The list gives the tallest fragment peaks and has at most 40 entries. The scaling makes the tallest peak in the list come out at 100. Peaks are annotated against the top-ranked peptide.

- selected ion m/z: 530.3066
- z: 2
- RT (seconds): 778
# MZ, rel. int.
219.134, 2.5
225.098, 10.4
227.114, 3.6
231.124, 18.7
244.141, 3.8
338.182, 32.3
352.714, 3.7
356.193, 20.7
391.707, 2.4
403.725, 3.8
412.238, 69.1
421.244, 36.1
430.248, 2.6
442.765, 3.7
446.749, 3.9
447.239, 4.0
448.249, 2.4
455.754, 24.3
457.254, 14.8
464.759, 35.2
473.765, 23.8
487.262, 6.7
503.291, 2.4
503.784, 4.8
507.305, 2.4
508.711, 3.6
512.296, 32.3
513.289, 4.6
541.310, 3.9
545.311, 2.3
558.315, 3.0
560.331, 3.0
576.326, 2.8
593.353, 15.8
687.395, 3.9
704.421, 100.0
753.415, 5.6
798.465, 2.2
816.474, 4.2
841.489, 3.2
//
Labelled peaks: y2 219.134; y3 356.193; y5 541.310; y7 816.474; b2 244.141; b5 576.326; b6 704.421; b6^2+ 352.714; b7^2+ 421.244; b8^2+ 464.759; y3-H2O 338.182; y7-H2O 798.465; b2-NH3 227.114; b5-H2O 558.315; b6-NH3 687.395; b7-H2O^2+ 412.238; b8-H2O^2+ 455.754; int. HS 225.098
Leading candidate: SRFKGKHSL, 99%
PTMs: none
Calculated monoisotopic mass: 1058.5985 Da
Precursor error: +0.1 ppm
Intensity explained: 68%
Backbone bonds with an ion: 6 of 8
Source protein: CD2 antigen cytoplasmic tail-binding protein 2 (CD2BP2, O95400)
Position in protein: 39-47
Species: Homo sapiens
Observed mass: 1058.599 Da

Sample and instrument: The origin of the sample is Homo sapiens. No protease digestion was performed before the peptides were measured. MS2 fragmentation method: CID.